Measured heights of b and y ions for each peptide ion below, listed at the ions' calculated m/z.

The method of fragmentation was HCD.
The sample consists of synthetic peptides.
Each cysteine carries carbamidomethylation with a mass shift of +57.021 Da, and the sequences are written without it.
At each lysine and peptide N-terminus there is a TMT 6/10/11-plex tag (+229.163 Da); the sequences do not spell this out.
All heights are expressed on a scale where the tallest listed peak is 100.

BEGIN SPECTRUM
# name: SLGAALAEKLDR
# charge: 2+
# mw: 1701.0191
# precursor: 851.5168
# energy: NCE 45
175.119   98 (y1)
290.146   6 (y2)
317.202   100 (b1)
403.230   9 (y3)
430.286   30 (b2)
487.308   52 (b3)
558.345   58 (b4)
629.382   54 (b5)
650.405   5 (b9++)
706.948   3 (b10++)
742.466   34 (b6)
760.488   21 (y4)
764.461   9 (b11++)
813.503   21 (b7)
889.530   3 (y5)
942.546   16 (b8)
960.568   10 (y6)
1073.652   3 (y7)
1144.689   8 (y8)
1215.726   6 (y9)
1272.747   12 (y10)
END SPECTRUM

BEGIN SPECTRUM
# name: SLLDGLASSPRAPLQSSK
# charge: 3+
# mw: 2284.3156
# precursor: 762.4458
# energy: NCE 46
317.202   100 (b1)
376.276   29 (y1)
430.286   58 (b2)
463.308   21 (y2)
543.370   23 (b3)
550.340   33 (y3)
606.867   4 (y9++)
650.383   2 (y10++)
658.397   58 (b4)
663.883   4 (b11++)
678.398   18 (y4)
693.899   1 (y11++)
699.401   1 (b12++)
715.419   62 (b5)
729.417   2 (y12++)
791.482   8 (y5)
804.470   2 (b14++)
814.470   6 (y14++)
828.503   24 (b6)
888.535   21 (y6)
899.540   13 (b7)
959.572   8 (y7)
986.572   5 (b8)
1073.604   3 (b9)
1170.657   1 (b10)
1299.758   1 (y10)
1457.827   1 (y12)
END SPECTRUM

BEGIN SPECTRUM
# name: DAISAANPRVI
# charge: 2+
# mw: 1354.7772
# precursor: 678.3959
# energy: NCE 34
231.170   13 (y2)
345.197   71 (b1)
416.234   57 (b2)
484.324   31 (y4)
529.318   43 (b3)
563.314   100 (b9++)
612.849   17 (b10++)
616.350   22 (b4)
687.387   37 (b5)
740.441   13 (y7)
758.425   51 (b6)
827.473   61 (y8)
872.468   87 (b7)
940.557   24 (y9)
969.520   5 (b8)
1011.595   59 (y10)
END SPECTRUM

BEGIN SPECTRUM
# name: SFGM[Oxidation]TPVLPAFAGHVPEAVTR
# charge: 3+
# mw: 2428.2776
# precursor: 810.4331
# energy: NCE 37
175.119   12 (y1)
276.167   3 (y2)
317.202   5 (b1)
375.235   2 (y3)
446.272   18 (y4)
454.751   2 (y8++)
464.271   6 (b2)
518.780   2 (y10++)
521.292   14 (b3)
575.315   2 (y5)
592.315   5 (y11++)
627.833   2 (y12++)
668.328   19 (b4)
672.367   100 (y6)
676.359   15 (y13++)
769.375   55 (b5)
771.436   27 (y7)
829.932   1 (b14++)
830.962   2 (y16++)
908.495   13 (y8)
965.516   63 (y9)
1036.553   23 (y10)
1077.566   2 (b19++)
1078.580   25 (b8)
1183.622   14 (y11)
1246.670   2 (b10)
1254.659   9 (y12)
1351.712   50 (y13)
1393.739   1 (b11)
1464.796   6 (y14)
1521.797   3 (b13)
END SPECTRUM

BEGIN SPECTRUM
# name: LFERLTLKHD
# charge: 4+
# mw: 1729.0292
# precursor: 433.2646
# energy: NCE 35
134.045   5 (y1)
271.104   20 (y2)
314.684   2 (y3++)
343.254   11 (b1)
371.226   4 (y4++)
388.237   7 (b4++)
421.750   2 (y5++)
444.779   2 (b5++)
487.318   100 (b8+++)
490.323   8 (b2)
495.303   16 (b6++)
533.005   6 (b9+++)
551.845   8 (b7++)
619.365   6 (b3)
628.362   4 (y3)
694.398   6 (y9++)
END SPECTRUM

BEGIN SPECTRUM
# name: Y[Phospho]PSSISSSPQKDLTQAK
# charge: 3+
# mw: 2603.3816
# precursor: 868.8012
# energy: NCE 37
376.276   38 (y1)
447.313   26 (y2)
473.200   100 (b1)
570.253   2 (b2)
575.371   16 (y3)
631.398   7 (y7++)
657.285   3 (b3)
676.419   20 (y4)
695.427   1 (y8++)
743.953   41 (y9++)
744.317   6 (b4)
787.469   12 (y10++)
789.503   27 (y5)
830.985   8 (y11++)
850.937   5 (b11++)
857.401   7 (b5)
874.501   17 (y12++)
904.530   14 (y6)
908.450   23 (b12++)
931.043   5 (y13++)
944.433   2 (b6)
964.992   4 (b13++)
974.559   5 (y14++)
1015.516   2 (b14++)
1018.075   3 (y15++)
1066.602   33 (y16++)
1079.545   3 (b15++)
1115.064   3 (b16++)
1118.497   2 (b8)
1486.899   5 (y9)
1573.931   2 (y10)
END SPECTRUM

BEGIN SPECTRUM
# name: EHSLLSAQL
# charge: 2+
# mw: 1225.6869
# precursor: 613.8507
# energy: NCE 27
260.160   29 (y2)
331.198   7 (y3)
348.698   20 (b4++)
359.213   1 (b1)
405.240   39 (b5++)
418.230   7 (y4)
448.756   36 (b6++)
484.274   25 (b7++)
496.272   6 (b2)
531.314   3 (y5)
548.303   100 (b8++)
583.304   8 (b3)
696.388   23 (b4)
809.472   38 (b5)
896.504   16 (b6)
967.541   29 (b7)
1095.600   2 (b8)
END SPECTRUM

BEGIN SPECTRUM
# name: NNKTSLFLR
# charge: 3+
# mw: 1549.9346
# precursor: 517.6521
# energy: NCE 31
175.119   56 (y1)
344.213   5 (b1)
408.261   7 (b3++)
458.784   7 (b4++)
502.300   23 (b5++)
547.350   5 (y7++)
548.355   5 (y4)
558.843   53 (b6++)
604.372   9 (y8++)
632.377   100 (b7++)
635.388   5 (y5)
688.919   58 (b8++)
736.435   7 (y6)
END SPECTRUM

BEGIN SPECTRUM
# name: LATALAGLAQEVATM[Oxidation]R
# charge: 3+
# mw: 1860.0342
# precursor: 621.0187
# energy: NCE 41
175.119   12 (y1)
212.105   2 (y3++)
322.154   2 (y2)
343.254   11 (b1)
414.291   11 (b2)
423.202   8 (y3)
494.239   15 (y4)
515.339   24 (b3)
586.376   90 (b4)
593.308   12 (y5)
699.460   63 (b5)
722.350   10 (y6)
770.497   29 (b6)
827.519   100 (b7)
850.409   7 (y7)
921.446   5 (y8)
940.603   8 (b8)
1011.640   4 (b9)
END SPECTRUM

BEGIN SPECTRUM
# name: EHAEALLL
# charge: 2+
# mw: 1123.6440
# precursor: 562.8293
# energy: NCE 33
245.186   5 (y2)
348.679   27 (b4++)
384.198   100 (b5++)
440.740   12 (b6++)
496.272   3 (b2)
497.282   1 (b7++)
567.309   1 (b3)
696.351   3 (b4)
767.389   9 (b5)
880.473   5 (b6)
END SPECTRUM